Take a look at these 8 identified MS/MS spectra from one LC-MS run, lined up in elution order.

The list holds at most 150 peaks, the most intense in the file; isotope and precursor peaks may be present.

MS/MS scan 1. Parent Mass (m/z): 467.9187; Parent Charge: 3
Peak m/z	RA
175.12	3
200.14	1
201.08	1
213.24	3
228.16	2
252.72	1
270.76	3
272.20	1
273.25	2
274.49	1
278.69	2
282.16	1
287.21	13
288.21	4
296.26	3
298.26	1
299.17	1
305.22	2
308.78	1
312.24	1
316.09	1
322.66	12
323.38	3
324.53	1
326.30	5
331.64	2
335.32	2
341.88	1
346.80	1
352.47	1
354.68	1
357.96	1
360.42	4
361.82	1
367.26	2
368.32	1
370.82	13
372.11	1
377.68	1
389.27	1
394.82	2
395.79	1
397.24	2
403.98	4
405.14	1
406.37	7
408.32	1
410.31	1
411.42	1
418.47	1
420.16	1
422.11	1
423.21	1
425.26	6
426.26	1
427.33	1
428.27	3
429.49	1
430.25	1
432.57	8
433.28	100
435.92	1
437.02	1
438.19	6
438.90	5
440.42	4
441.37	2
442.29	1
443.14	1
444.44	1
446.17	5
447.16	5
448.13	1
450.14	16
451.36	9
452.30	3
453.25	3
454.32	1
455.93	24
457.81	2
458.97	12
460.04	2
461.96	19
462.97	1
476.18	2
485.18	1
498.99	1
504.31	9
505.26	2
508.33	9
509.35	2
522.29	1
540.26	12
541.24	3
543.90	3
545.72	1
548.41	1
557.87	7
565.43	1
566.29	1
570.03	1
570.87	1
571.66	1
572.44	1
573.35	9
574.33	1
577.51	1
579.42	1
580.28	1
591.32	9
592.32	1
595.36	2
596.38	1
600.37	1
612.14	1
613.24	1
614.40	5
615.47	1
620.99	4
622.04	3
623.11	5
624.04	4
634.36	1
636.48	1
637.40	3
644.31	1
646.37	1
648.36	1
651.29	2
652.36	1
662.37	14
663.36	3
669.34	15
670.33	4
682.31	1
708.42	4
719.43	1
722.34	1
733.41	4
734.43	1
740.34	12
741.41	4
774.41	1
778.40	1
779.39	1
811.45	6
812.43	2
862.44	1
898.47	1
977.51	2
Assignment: [+304.2071]-QASAAEDHIR
Certainty: confident
Fragment ions:
175.12  y1
367.26  b5++
370.82  y6++
406.37  y7++
425.26  y3
426.26  y3 isotope
433.28  b1
450.14  y8++
461.96  precursor-H2O+++
504.31  b2
505.26  b2 isotope
540.26  y4
541.24  y4 isotope
557.87  b8++
573.35  b3-H2O
574.33  b3-H2O isotope
591.32  b3
592.32  b3 isotope
614.40  b9++
662.37  b4
663.36  b4 isotope
669.34  y5
670.33  y5 isotope
733.41  b5
734.43  b5 isotope
740.34  y6
741.41  y6 isotope
811.45  y7
812.43  y7 isotope

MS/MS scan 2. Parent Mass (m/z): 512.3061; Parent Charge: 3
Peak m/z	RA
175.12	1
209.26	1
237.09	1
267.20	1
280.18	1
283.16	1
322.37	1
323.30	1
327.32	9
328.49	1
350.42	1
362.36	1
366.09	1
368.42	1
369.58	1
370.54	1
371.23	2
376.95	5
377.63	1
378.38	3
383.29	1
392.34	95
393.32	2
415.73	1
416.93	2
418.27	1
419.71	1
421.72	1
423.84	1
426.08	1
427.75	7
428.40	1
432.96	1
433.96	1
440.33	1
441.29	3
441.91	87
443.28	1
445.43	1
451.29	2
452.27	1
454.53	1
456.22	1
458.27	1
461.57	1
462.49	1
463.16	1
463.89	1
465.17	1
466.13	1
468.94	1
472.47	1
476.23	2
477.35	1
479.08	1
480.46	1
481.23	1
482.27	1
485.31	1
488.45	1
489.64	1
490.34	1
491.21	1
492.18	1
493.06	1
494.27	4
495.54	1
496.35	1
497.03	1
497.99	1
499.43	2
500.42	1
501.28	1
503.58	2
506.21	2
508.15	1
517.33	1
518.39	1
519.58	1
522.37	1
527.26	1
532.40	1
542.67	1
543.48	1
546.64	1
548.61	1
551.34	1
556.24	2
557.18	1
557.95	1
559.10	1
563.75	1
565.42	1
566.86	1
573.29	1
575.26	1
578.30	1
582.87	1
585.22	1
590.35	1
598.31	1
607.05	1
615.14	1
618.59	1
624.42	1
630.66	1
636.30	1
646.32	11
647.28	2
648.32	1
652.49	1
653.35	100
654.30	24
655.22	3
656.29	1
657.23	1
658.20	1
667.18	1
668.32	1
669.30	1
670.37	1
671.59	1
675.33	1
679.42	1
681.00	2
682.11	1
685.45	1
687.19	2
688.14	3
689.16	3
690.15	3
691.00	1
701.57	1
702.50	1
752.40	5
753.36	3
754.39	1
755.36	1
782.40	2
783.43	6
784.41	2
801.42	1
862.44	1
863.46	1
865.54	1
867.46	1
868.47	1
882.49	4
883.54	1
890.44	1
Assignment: [+304.2071]-LVEHVPGQPVR
Certainty: confident
Fragment ions:
327.32  y6++
376.95  y7++
392.34  b4++
441.91  b5++
556.24  y5
557.18  y5 isotope
646.32  b3
647.28  b3 isotope
653.35  y6
654.30  y6 isotope
752.40  y7
783.43  b4
784.41  b4 isotope
882.49  b5
883.54  b5 isotope

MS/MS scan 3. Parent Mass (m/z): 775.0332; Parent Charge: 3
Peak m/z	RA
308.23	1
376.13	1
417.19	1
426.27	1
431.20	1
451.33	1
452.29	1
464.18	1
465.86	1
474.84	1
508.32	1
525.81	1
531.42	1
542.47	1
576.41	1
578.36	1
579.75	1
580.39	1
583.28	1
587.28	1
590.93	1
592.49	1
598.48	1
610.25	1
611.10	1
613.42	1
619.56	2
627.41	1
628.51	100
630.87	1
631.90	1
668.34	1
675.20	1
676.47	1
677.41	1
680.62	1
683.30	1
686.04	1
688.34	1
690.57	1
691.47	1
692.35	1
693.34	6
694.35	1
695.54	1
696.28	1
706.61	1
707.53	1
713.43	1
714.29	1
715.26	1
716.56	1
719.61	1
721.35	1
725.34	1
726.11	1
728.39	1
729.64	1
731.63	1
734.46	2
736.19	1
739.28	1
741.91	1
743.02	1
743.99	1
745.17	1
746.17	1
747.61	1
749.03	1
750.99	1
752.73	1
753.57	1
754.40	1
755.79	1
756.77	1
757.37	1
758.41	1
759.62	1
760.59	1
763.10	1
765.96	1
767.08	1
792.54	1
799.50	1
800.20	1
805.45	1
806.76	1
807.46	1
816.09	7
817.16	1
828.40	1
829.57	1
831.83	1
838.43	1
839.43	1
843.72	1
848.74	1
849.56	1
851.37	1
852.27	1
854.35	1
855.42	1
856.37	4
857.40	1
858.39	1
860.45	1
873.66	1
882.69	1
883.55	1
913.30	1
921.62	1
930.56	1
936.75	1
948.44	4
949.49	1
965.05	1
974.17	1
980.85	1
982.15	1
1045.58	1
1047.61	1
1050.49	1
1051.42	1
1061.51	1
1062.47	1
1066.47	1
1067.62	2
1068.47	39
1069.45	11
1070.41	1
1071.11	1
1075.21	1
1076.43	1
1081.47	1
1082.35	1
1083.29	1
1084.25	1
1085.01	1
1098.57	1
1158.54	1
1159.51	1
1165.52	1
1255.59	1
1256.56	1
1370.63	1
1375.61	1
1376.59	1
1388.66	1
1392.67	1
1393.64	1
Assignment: [+304.2071]-GSEDYPDPPLPHSYSSDR
Certainty: probable
Fragment ions:
628.51  y11++
693.34  b4
694.35  b4 isotope
816.09  y14++
856.37  b5
857.40  b5 isotope
948.44  y8
949.49  y8 isotope
1068.47  b7
1069.45  b7 isotope

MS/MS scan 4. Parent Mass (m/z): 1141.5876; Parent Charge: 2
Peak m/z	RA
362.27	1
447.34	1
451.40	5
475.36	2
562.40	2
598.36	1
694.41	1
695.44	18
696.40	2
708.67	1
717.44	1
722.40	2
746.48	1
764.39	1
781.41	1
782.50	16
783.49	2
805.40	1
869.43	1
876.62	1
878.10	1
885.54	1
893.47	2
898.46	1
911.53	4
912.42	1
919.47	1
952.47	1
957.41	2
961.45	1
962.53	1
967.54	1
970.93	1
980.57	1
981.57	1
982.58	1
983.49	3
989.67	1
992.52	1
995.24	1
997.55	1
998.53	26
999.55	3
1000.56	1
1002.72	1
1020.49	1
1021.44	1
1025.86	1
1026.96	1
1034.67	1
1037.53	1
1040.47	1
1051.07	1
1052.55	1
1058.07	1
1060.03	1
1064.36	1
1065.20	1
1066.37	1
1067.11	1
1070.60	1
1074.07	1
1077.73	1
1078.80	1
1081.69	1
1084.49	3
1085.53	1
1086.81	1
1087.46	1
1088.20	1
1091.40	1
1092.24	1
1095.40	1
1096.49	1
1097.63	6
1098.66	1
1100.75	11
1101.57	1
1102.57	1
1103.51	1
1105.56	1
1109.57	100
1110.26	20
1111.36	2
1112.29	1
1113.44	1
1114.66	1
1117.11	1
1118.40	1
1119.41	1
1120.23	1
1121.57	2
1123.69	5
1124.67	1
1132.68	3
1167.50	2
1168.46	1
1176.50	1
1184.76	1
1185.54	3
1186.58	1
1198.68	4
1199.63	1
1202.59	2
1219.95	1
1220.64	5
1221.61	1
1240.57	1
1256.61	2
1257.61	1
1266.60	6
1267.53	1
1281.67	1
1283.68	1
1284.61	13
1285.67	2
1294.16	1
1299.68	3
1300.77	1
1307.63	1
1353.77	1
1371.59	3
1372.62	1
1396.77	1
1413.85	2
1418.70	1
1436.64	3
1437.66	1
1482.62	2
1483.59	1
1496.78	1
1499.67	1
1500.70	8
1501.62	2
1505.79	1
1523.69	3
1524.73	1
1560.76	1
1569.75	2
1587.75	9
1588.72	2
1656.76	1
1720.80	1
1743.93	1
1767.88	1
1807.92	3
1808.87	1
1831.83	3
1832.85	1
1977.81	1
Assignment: [+304.2071]-GISC[+57.0215]M[+15.9949]NTTVSESPFK[+304.2071]
Certainty: confident
Fragment ions:
451.40  y1
475.36  b2
695.44  y3
696.40  y3 isotope
782.50  y4
783.49  y4 isotope
911.53  y5
912.42  y5 isotope
983.49  b6
998.53  y6
999.55  y6 isotope
1084.49  b7
1085.53  b7 isotope
1097.63  y7
1098.66  y7 isotope
1132.68  precursor-H2O++
1185.54  b8
1186.58  b8 isotope
1198.68  y8
1199.63  y8 isotope
1266.60  b9-H2O
1267.53  b9-H2O isotope
1284.61  b9
1285.67  b9 isotope
1299.68  y9
1300.77  y9 isotope
1371.59  b10
1372.62  b10 isotope
1413.85  y10
1482.62  b11-H2O
1483.59  b11-H2O isotope
1500.70  b11
1501.62  b11 isotope
1587.75  b12
1588.72  b12 isotope
1807.92  y13
1808.87  y13 isotope
1831.83  b14
1832.85  b14 isotope

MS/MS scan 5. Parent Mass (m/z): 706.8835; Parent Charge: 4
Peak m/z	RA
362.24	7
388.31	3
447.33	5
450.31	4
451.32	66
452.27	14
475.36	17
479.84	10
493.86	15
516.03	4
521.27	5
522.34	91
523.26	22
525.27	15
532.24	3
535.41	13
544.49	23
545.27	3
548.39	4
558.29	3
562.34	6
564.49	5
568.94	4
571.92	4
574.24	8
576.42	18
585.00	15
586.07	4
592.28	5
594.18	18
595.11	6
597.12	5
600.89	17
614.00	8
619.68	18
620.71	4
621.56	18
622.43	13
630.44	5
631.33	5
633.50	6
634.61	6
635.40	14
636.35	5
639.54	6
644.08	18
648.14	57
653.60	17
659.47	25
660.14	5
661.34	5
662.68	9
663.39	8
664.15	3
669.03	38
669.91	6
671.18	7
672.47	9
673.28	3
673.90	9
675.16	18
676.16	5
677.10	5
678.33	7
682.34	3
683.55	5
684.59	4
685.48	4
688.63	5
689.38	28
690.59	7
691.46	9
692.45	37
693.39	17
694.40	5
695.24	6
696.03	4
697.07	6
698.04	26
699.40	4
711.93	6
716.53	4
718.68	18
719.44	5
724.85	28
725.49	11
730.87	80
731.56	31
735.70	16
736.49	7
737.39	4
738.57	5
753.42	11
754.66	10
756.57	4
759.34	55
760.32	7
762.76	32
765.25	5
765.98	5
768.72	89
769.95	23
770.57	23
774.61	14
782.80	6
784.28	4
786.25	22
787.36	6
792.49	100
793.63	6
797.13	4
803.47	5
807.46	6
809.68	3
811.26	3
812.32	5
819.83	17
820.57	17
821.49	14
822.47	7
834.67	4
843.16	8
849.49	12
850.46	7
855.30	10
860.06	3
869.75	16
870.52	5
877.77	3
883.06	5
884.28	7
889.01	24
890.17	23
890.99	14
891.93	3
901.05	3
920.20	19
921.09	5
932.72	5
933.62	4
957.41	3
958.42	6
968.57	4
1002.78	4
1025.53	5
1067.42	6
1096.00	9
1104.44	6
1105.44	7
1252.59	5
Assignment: [+304.2071]-TGISEGHTVYVVHDGFEGLAK[+304.2071]
Certainty: confident
Fragment ions:
451.32  y1
452.27  y1 isotope
493.86  b7++
522.34  y2
523.26  y2 isotope
544.49  b8++
576.42  b3
600.89  b14+++
635.40  y3
636.35  y3 isotope
663.39  b4
669.03  b16+++
689.38  y10++
692.45  y4
693.39  y4 isotope
724.85  b11++
730.87  b18+++
768.72  b19+++
774.61  b12++
792.49  b5
793.63  b5 isotope
819.83  y12++
849.49  b6
850.46  b6 isotope
869.75  y13++
920.20  y14++ or b15-H2O++
1025.53  y7
1096.00  b18++

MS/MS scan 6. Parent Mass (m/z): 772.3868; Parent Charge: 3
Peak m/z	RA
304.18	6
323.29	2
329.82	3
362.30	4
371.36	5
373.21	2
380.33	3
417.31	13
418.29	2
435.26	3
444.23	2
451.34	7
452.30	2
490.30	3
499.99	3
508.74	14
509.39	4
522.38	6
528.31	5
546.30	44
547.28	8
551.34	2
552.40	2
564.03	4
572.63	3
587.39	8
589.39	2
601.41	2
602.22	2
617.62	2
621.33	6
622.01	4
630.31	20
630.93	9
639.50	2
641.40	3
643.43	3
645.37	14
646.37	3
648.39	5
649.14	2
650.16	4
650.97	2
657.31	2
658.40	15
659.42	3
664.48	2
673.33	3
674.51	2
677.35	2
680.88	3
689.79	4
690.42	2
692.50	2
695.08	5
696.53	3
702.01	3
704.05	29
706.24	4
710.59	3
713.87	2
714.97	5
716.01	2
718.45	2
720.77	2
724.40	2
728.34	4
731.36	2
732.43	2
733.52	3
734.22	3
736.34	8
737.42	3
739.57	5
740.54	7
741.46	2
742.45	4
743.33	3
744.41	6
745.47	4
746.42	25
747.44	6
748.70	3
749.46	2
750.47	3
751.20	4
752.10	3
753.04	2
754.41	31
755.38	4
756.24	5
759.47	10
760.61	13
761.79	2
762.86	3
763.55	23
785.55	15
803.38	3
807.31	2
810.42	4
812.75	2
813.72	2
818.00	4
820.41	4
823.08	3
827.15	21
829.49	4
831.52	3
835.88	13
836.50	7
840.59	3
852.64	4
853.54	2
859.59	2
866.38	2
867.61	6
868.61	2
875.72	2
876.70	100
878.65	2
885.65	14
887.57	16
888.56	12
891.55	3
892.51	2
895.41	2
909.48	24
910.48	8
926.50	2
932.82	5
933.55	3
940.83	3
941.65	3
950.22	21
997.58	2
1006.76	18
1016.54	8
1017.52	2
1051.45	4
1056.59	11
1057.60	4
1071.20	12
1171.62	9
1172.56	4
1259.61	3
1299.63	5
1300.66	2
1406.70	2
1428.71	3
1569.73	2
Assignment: [+304.2071]-GPQATQEQDFYTVELER
Certainty: confident
Fragment ions:
304.18  y2
362.30  b1
417.31  y3
418.29  y3 isotope
508.74  b7++
528.31  y4-H2O
546.30  y4
547.28  y4 isotope
587.39  b3
630.31  b9++
645.37  y5
646.37  y5 isotope
658.40  b4
659.42  b4 isotope
704.05  b10++
742.45  b5-NH3
746.42  y6
747.44  y6 isotope
759.47  b5
785.55  b11++
827.15  b12-H2O++
829.49  y13++
835.88  b12++
876.70  b13-H2O++
885.65  b13++
887.57  b6
888.56  b6 isotope
909.48  y7
910.48  y7 isotope
950.22  b14++
1006.76  b15++
1016.54  b7
1017.52  b7 isotope
1056.59  y8
1057.60  y8 isotope
1071.20  b16++
1171.62  y9
1172.56  y9 isotope
1259.61  b9
1299.63  y10
1300.66  y10 isotope
1406.70  b10
1428.71  y11
1569.73  b11

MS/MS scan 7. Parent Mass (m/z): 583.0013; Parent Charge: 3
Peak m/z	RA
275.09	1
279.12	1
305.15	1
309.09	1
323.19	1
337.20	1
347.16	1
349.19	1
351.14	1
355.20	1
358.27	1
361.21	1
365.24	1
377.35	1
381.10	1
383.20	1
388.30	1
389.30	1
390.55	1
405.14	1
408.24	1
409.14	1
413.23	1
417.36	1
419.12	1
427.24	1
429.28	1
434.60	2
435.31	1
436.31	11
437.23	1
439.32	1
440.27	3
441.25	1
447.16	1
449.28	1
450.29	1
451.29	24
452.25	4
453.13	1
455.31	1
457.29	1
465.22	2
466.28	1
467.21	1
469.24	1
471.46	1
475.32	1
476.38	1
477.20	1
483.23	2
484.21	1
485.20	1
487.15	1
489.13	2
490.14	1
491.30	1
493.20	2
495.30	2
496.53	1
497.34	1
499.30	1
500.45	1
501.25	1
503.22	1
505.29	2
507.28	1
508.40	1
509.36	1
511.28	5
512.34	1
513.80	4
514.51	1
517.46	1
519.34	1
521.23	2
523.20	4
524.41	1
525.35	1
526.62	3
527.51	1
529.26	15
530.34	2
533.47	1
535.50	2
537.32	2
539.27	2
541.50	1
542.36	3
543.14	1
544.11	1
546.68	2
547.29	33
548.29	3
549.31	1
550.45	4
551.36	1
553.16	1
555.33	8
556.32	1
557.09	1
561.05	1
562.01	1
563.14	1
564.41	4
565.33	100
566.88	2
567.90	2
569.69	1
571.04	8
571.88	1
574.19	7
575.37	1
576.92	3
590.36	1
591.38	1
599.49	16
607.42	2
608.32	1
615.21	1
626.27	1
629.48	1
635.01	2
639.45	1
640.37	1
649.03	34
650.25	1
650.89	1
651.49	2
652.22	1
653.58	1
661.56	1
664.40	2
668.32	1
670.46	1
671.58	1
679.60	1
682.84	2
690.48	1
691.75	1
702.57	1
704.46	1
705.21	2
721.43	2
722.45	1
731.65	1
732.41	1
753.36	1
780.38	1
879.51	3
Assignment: [+304.2071]-M[+15.9949]WAAVFGGGVK[+304.2071]
Certainty: probable
Fragment ions:
440.27  b5++
451.29  y1
513.80  b6++
542.36  b7++
550.45  y2
551.36  y2 isotope
555.33  y9++
571.04  b8++
599.49  b9++
607.42  y3
608.32  y3 isotope
649.03  b10++
664.40  y4
721.43  y5
722.45  y5 isotope
879.51  b5

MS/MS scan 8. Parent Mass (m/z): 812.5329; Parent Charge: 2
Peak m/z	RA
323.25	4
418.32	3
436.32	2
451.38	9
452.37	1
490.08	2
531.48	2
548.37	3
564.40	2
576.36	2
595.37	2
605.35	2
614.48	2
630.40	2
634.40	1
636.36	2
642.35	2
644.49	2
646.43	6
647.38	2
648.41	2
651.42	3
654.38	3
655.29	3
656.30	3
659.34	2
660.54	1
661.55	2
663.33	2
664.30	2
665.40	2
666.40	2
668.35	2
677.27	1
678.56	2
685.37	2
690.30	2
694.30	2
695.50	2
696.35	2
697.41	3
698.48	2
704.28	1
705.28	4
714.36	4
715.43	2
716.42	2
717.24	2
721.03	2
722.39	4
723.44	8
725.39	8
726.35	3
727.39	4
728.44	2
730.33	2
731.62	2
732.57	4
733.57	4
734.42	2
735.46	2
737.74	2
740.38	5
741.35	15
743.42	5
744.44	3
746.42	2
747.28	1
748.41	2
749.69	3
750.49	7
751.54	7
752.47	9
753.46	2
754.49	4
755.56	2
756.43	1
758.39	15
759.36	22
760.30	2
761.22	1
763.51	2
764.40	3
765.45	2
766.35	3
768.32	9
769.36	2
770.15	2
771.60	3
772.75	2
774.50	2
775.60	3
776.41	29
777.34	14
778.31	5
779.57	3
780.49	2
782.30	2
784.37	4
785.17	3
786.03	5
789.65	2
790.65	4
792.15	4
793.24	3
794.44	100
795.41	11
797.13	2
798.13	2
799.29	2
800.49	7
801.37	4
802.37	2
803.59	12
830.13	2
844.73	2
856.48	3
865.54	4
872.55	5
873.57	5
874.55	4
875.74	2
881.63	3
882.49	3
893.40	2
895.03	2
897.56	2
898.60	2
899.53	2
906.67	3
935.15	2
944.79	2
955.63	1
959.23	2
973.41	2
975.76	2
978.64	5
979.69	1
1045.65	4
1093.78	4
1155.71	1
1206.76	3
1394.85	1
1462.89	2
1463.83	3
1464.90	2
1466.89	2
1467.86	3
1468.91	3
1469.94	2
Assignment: [+304.2071]-ILDIITSLK[+304.2071]
Certainty: confident
Fragment ions:
418.32  b1
451.38  y1
452.37  y1 isotope
564.40  y2
646.43  b3
647.38  b3 isotope
651.42  y3
741.35  b4-H2O
752.47  y4
753.46  y4 isotope
759.36  b4
760.30  b4 isotope
803.59  precursor-H2O++
865.54  y5
872.55  b5
978.64  y6
979.69  y6 isotope
1206.76  y8

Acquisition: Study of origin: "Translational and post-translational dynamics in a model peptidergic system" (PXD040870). Species of origin: Rattus norvegicus. Recorded for this sample: strain: Sprague Dawley; material: supraoptic nucleus (neuronal cell bodies); group: treatments mixed within TMT plex: control and 48 h water deprivation; fraction: 12. Proteins were cut into peptides with trypsin. Instrument and fragmentation method: Orbitrap Fusion Lumos, CID. The fragment scans are low resolution (about ±0.5 m/z).